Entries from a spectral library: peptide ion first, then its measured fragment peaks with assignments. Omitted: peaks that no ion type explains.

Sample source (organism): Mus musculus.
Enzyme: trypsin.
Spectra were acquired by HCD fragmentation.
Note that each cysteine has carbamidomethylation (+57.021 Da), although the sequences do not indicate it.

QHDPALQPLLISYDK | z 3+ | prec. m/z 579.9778
101.07 : 100 <a1>
129.10 : 57 <y1-H2O>
136.08 : 43 <Imm-Y>
147.11 : 48 <y1>
249.10 : 47 <b2-NH3>
262.14 : 31 <y2>
266.13 : 28 <b2>
364.12 : 48 <b3-NH3>
381.15 : 34 <b3>
425.20 : 33 <y3>
512.24 : 56 <y4>
549.24 : 49 <b5>
625.32 : 56 <y5>
662.33 : 37 <b6>
948.53 : 35 <y8>
Certainty: 0.99